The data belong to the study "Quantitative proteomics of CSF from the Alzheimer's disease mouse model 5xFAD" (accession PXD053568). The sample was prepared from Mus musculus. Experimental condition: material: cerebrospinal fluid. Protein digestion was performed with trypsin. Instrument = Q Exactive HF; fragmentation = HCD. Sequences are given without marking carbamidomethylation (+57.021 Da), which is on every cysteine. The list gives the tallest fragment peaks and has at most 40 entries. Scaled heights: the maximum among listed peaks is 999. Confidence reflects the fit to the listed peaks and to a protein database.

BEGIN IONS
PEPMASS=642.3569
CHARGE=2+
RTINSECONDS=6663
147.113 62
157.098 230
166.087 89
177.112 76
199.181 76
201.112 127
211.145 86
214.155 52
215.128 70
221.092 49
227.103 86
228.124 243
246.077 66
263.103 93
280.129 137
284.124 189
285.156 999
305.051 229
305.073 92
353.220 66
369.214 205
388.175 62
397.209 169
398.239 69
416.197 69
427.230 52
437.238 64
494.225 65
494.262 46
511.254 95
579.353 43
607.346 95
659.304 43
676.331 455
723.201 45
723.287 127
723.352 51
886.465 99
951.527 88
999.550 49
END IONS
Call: GVQIPLPEGINF
Match probability: 99%
PTMs: none; Precursor mass error: +5.5 ppm; Explained intensity: 61%; Bonds covered: 6 of 11; Observed mass: 1282.699 Da
Annotated peaks: b2 = 157.098; y1 = 166.087; int IP = 211.145; int PE = 227.103; y2-NH3 = 263.103; y2 = 280.129; int PEG = 284.124; b3 = 285.156; int LPEG = 397.209; b4 = 398.239; int PLPE = 437.238; int PLPEG = 494.262; int PEGIN = 511.254; int PLPEGI = 607.346; y6-NH3 = 659.304; y6 = 676.331; y8 = 886.465; y9 = 999.550